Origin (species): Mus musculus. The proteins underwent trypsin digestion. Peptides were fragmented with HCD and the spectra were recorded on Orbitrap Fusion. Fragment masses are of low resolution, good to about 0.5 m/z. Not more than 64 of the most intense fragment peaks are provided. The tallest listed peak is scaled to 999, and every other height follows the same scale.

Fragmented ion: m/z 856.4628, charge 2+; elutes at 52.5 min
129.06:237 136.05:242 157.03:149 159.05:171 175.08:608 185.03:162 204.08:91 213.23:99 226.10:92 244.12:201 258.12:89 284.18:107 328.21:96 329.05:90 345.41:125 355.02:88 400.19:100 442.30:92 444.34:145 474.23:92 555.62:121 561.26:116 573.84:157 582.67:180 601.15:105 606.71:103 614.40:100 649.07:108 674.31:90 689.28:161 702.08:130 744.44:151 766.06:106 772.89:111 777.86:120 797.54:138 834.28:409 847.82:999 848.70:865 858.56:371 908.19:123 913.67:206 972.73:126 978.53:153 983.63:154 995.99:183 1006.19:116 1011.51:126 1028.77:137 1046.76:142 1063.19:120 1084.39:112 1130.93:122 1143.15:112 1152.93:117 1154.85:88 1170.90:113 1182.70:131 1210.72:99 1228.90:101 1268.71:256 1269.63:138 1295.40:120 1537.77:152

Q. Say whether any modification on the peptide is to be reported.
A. No modifications to list.

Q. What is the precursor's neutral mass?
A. 1710.911 Da, from (m/z − 1.00728) × 2.

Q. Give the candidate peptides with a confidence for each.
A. {"RSTVPSGPPMTAILER": 0.99}

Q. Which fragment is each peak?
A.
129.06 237 a1
136.05 242 none
157.03 149 y1-H2O
159.05 171 none
175.08 608 y1
185.03 162 none
204.08 91 none
213.23 99 none
226.10 92 b2-H2O
244.12 201 b2
258.12 89 none
284.18 107 none
328.21 96 b3-NH3
329.05 90 none
345.41 125 none
355.02 88 none
400.19 100 y3-NH3
442.30 92 none
444.34 145 b4
474.23 92 none
555.62 121 none
561.26 116 none
573.84 157 none
582.67 180 none
601.15 105 none
606.71 103 none
614.40 100 none
649.07 108 none
674.31 90 none
689.28 161 none
702.08 130 none
744.44 151 none
766.06 106 none
772.89 111 none
777.86 120 none
797.54 138 none
834.28 409 none
847.82 999 precursor-H2O(2+)
848.70 865 none
858.56 371 none
908.19 123 none
913.67 206 none
972.73 126 none
978.53 153 none
983.63 154 none
995.99 183 none
1006.19 116 none
1011.51 126 none
1028.77 137 none
1046.76 142 none
1063.19 120 none
1084.39 112 none
1130.93 122 none
1143.15 112 none
1152.93 117 none
1154.85 88 none
1170.90 113 none
1182.70 131 b12
1210.72 99 none
1228.90 101 none
1268.71 256 y12
1269.63 138 y12 isotope
1295.40 120 none
1537.77 152 b15

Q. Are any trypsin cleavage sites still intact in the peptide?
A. The count is 1, after R1.

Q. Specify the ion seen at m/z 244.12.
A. The peak at m/z 244.12 is the ion b2, which here means the first 2 residues (RS), charge 1+.

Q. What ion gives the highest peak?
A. The ion precursor-H2O(2+) accounts for m/z 847.82: the whole peptide after loss of water.

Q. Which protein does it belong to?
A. Myotubularin-related protein 5 (Sbf1, Q6ZPE2), residues 536 to 551.